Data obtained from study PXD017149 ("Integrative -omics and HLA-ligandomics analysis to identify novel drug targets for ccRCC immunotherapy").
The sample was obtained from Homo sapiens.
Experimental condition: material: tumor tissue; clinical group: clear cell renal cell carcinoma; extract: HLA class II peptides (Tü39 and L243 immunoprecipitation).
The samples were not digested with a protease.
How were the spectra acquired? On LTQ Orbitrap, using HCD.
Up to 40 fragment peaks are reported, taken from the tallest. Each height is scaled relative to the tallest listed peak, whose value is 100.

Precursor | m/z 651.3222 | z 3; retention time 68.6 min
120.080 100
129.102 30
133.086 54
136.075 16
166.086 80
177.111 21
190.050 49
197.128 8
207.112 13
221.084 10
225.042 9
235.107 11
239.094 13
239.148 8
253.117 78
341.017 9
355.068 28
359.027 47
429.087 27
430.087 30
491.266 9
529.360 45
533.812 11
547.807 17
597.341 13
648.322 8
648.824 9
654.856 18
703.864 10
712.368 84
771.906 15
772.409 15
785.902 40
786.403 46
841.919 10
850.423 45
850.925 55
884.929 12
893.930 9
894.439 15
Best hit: KPSERHVFIVDDFESF, high
Modified residues: none; Formula: C90H130N22O27; Precursor mass error: -1.4 ppm; Bond coverage: 8 of 15; Protein: Collagen alpha-1(XII) chain (COL12A1, Q99715); Position in protein: 2474-2489; Organism: Homo sapiens
Labelled peaks:
* 120.080 = imm F
* 712.368 = b12^2
* 166.086 = y1
* 253.117 = y2
* 850.925 = b14^2 iso1
* 786.403 = b13^2 iso1
* 850.423 = b14^2
* 785.902 = b13^2
* 654.856 = b11^2
* 547.807 = b9^2
* 894.439 = b15^2 iso1
* 597.341 = b10^2
* 884.929 = b15-H2O^2
* 235.107 = y2-H2O
* 893.930 = b15^2
* 491.266 = b8^2